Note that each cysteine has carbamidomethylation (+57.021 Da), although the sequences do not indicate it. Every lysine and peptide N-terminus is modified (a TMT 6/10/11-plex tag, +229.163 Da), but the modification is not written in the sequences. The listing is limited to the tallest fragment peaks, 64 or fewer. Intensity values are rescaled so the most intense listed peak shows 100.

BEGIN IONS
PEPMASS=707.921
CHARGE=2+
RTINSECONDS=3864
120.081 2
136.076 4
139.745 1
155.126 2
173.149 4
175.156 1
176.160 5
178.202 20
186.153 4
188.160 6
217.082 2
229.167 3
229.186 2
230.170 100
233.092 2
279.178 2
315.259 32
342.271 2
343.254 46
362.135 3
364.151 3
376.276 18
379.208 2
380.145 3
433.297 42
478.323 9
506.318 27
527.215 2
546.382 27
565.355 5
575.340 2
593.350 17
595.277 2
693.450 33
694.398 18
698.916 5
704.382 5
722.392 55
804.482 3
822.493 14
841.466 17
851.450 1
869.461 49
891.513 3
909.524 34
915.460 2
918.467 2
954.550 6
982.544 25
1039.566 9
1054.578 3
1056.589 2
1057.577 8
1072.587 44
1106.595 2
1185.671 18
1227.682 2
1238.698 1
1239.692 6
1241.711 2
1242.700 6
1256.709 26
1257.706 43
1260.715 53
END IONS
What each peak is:
120.081 immonium F
136.076 immonium Y
217.082 int. SE
230.170 intact tag
315.259 a1
343.254 b1
362.135 int. YSE-H2O
364.151 int. SEF
376.276 y1
380.145 int. YSE
433.297 y2
478.323 a2
506.318 b2
527.215 int. YSEF
546.382 y3
565.355 a3
575.340 b3-H2O
593.350 b3
693.450 y4
694.398 a4
698.916 p-H2O++
704.382 b4-H2O
722.392 b4
804.482 y5-H2O
822.493 y5
841.466 a5
851.450 b5-H2O
869.461 b5
891.513 y6-H2O
909.524 y6
954.550 a6
982.544 b6
1039.566 b7
1054.578 y7-H2O
1072.587 y7
Ranking:
1. LYSEFLGK: almost certain, 99%
Mods: only the fixed ones; Chemical formula: C62[13C]8H109N11[15N]2O17; Theoretical neutral mass: 1413.8273 Da; Bond coverage: 7 of 7

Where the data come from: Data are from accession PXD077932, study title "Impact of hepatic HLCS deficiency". The sample under study is from Mus musculus. The sample: run type: fraction series; material: liver; genotype: Hlcs floxed; time: 24 h fasted; tmt mix: eGFP-injected control and iCre-injected Hlcs liver knockout; fraction: 11. Digestion of the proteins employed trypsin. Tandem mass spectra were obtained on Orbitrap Fusion Lumos by means of HCD fragmentation.